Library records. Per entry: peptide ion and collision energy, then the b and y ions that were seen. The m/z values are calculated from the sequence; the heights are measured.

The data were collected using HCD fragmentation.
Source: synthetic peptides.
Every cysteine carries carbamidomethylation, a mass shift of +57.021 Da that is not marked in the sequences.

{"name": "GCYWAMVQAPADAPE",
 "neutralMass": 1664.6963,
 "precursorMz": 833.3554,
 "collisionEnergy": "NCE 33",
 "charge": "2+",
 "ions": [[148.060,2,"y1"],[218.059,12,"b2"],[245.113,100,"y2"],[316.150,7,"y3"],[381.123,6,"b3"],[567.202,4,"b4"],[599.267,23,"y6"],[638.239,8,"b5"],[670.304,9,"y7"],[769.280,8,"b6"],[868.348,6,"b7"],[996.407,1,"b8"],[1067.444,3,"b9"]]}

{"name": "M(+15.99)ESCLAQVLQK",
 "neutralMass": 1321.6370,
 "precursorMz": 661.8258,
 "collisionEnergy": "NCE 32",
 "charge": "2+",
 "ions": [[147.113,100,"y1"],[275.171,56,"y2"],[277.085,80,"b2"],[364.117,56,"b3"],[388.255,51,"y3"],[487.324,41,"y4"],[523.787,4,"y9^2+"],[588.308,3,"y10^2+"],[615.382,22,"y5"],[686.420,92,"y6"],[799.504,69,"y7"]]}

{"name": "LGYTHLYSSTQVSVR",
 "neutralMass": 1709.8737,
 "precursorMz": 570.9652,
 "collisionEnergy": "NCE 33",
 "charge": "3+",
 "ions": [[171.113,21,"b2"],[175.119,54,"y1"],[274.187,11,"y2"],[345.201,5,"y6^2+"],[361.219,72,"y3"],[435.224,5,"b4"],[460.288,100,"y4"],[562.275,14,"b10^2+"],[572.283,40,"b5"],[588.346,63,"y5"],[638.836,15,"y11^2+"],[689.394,27,"y6"],[776.426,32,"y7"],[799.402,30,"y14^2+"],[848.430,16,"b7"],[863.458,46,"y8"],[935.462,14,"b8"],[1022.494,9,"b9"],[1026.521,54,"y9"],[1139.605,30,"y10"]]}

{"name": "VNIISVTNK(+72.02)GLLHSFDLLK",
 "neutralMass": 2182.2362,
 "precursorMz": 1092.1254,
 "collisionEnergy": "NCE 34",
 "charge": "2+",
 "ions": [[147.113,9,"y1"],[214.119,100,"b2"],[260.197,6,"y2"],[327.203,42,"b3"],[373.281,5,"y3"],[440.287,5,"b4"],[488.308,4,"y4"],[527.319,3,"b5"],[635.376,4,"y5"],[671.890,2,"y11^2+"],[722.408,11,"y6"],[779.435,2,"y13^2+"],[841.478,3,"b8"],[859.467,18,"y7"],[872.486,2,"y15^2+"],[972.551,11,"y8"],[1085.635,2,"y9"],[1142.657,17,"y10"],[1342.773,6,"y11"],[1456.816,8,"y12"],[1557.864,19,"y13"],[1656.932,4,"y14"],[1743.964,12,"y15"],[1857.048,4,"y16"]]}

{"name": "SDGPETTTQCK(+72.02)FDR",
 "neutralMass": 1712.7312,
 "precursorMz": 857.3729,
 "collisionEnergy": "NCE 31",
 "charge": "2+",
 "ions": [[175.119,100,"y1"],[203.066,13,"b2"],[260.088,4,"b3"],[290.146,11,"y2"],[357.140,8,"b4"],[437.214,14,"y3"],[486.183,10,"b5"],[513.737,1,"y7^2+"],[564.261,1,"y8^2+"],[587.231,4,"b6"],[637.330,14,"y4"],[688.278,1,"b7"],[727.833,3,"y11^2+"],[756.343,6,"y12^2+"],[789.326,1,"b8"],[797.361,1,"y5"],[1511.679,3,"y12"]]}

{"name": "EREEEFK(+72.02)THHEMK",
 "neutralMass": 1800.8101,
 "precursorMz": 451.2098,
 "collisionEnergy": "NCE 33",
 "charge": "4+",
 "ions": [[147.113,95,"y1"],[272.631,12,"y4^2+"],[278.153,72,"y2"],[286.151,31,"b2"],[341.160,36,"y5^2+"],[391.684,69,"y6^2+"],[407.196,22,"y3"],[415.194,36,"b3"],[491.742,100,"y7^2+"],[544.236,99,"b4"],[544.255,99,"y4"],[565.277,45,"y8^2+"],[673.279,52,"b5"],[681.314,53,"y5"],[782.361,58,"y6"],[820.347,9,"b6"]]}

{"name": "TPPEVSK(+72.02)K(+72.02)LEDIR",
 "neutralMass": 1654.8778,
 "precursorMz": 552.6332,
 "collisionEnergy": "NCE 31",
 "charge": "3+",
 "ions": [[175.119,35,"y1"],[199.108,23,"b2"],[202.119,1,"y3^2+"],[266.640,2,"y4^2+"],[288.203,100,"y2"],[323.182,10,"y5^2+"],[403.230,20,"y3"],[406.213,1,"b7^2+"],[425.203,5,"b4"],[506.271,60,"b8^2+"],[523.298,4,"y7^2+"],[524.271,21,"b5"],[532.273,50,"y4"],[566.814,1,"y8^2+"],[611.304,7,"b6"],[616.348,1,"y9^2+"],[645.357,73,"y5"],[729.396,9,"y11^2+"],[741.390,4,"b12^2+"],[777.922,1,"y12^2+"],[811.420,15,"b7"],[845.473,32,"y6"],[1011.536,7,"b8"],[1045.589,1,"y7"],[1124.620,1,"b9"],[1132.621,4,"y8"],[1231.689,4,"y9"],[1253.662,1,"b10"],[1360.732,1,"y10"],[1457.785,1,"y11"]]}

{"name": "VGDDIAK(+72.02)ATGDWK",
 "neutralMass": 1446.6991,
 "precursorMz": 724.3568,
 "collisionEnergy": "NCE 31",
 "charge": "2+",
 "ions": [[147.113,92,"y1"],[157.097,32,"b2"],[272.124,19,"b3"],[333.192,60,"y2"],[339.166,1,"y6^2+"],[387.151,100,"b4"],[448.219,10,"y3"],[472.240,38,"b9^2+"],[500.235,14,"b5"],[500.751,2,"b10^2+"],[505.241,29,"y4"],[571.272,12,"b6"],[588.798,1,"y10^2+"],[606.288,41,"y5"],[646.312,2,"y11^2+"],[674.823,1,"y12^2+"],[677.325,60,"y6"],[771.388,5,"b7"],[877.441,38,"y7"],[943.473,1,"b9"],[948.479,97,"y8"],[1000.495,1,"b10"],[1061.563,13,"y9"],[1115.521,2,"b11"],[1176.589,8,"y10"],[1291.616,12,"y11"],[1348.638,17,"y12"]]}

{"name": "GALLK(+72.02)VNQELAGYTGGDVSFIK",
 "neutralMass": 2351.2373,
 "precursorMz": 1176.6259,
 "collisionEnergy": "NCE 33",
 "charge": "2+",
 "ions": [[147.113,33,"y1"],[242.150,100,"b3"],[260.197,17,"y2"],[355.234,40,"b4"],[407.265,15,"y3"],[494.297,51,"y4"],[555.350,47,"b5"],[593.366,52,"y5"],[654.419,22,"b6"],[708.393,14,"y6"],[822.436,29,"y8"],[923.483,54,"y9"],[1086.547,20,"y10"],[1143.568,99,"y11"],[1214.605,60,"y12"],[1327.689,62,"y13"],[1456.732,34,"y14"],[1698.833,40,"y16"],[1797.902,16,"y17"]]}

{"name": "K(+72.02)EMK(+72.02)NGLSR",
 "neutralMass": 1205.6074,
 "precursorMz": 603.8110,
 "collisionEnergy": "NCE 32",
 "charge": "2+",
 "ions": [[175.119,13,"y1"],[262.151,19,"y2"],[330.166,50,"b2"],[331.165,7,"b4^2+"],[373.711,1,"y6^2+"],[375.235,6,"y3"],[388.186,1,"b5^2+"],[432.257,24,"y4"],[439.232,7,"y7^2+"],[461.206,22,"b3"],[546.299,48,"y5"],[661.323,4,"b4"],[746.416,40,"y6"],[775.365,2,"b5"],[832.387,2,"b6"],[877.456,100,"y7"],[945.471,1,"b7"],[1006.499,38,"y8"],[1032.503,1,"b8"]]}